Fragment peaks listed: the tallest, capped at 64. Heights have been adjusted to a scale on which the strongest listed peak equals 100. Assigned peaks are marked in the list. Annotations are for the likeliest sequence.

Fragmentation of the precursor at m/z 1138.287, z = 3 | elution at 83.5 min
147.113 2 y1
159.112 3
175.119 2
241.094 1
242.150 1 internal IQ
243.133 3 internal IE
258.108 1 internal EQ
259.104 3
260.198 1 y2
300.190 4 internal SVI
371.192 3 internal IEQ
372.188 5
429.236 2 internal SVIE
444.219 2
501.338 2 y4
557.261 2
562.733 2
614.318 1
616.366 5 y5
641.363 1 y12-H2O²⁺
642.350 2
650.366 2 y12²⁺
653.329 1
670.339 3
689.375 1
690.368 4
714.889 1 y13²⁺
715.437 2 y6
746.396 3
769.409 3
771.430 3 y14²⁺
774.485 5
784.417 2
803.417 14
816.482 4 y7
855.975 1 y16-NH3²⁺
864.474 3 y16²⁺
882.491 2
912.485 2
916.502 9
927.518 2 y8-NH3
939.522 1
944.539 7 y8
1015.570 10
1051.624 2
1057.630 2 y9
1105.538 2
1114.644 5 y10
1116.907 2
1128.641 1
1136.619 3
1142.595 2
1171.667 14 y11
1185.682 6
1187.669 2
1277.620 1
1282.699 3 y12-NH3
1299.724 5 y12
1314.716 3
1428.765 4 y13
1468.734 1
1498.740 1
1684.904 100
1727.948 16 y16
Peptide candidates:
- DVSGDTVPQSILTKSRSVIEQGGIQTVDQLIK isolated at M+1 (confidence 90%)
Mods: none | Monoisotopic mass: 3410.8257 Da | Protein: Programmed cell death 6-interacting protein (PDCD6IP, Q8WUM4) | Residues: 407-438 | Species: Homo sapiens | Measured neutral mass: 3411.839 Da (M+1 peak)

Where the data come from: Material from Homo sapiens was analysed. Recorded for this sample: strain: NB4; material: cells; medium: RPMI-1640; method: label-free nanoLC-MS/MS, Q Exactive, Top10 HCD. Fragmentation mode: HCD.